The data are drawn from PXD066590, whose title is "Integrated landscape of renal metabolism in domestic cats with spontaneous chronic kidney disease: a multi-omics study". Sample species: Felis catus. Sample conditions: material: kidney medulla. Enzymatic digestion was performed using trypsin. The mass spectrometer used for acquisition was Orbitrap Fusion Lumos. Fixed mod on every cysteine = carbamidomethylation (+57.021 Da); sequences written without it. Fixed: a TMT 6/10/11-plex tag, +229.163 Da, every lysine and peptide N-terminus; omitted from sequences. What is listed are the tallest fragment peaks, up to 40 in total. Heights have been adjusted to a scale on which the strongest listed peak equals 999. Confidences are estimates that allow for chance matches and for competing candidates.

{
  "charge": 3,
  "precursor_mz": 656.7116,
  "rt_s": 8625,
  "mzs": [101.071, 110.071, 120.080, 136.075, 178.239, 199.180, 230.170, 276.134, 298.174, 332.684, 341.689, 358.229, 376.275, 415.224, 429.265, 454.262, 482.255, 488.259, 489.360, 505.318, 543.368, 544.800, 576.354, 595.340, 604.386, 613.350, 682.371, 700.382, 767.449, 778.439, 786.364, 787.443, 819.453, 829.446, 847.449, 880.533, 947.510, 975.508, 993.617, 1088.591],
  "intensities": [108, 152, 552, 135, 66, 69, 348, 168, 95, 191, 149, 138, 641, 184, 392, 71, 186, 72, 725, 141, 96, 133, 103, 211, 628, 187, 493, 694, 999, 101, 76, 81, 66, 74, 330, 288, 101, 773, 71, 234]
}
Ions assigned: y1 +K 376.275; y2 +L 489.360; y3 +D 604.386; y4 +Y 767.449; y5 +L 880.533; y6 +L 993.617; b1 +Q 358.229; b2 +A 429.265; b4 +PS 613.350; b5 +S 700.382; b6 +F 847.449; b7 +Q 975.508; b8 +L 1088.591; b4-H2O 595.340; b5-H2O 682.371; b6-H2O 829.446; a6 819.453; a7 947.510; internal-FQ 276.134; imm. Q 101.071; imm. F 120.080; imm. Y 136.075; intact tag 230.170
Candidate peptides:
#1 QAPSSFQLLYDLK - 99%
Share of listed intensity explained: 81%
Taxon: Felis catus
Cleavage: one end was not made by the enzyme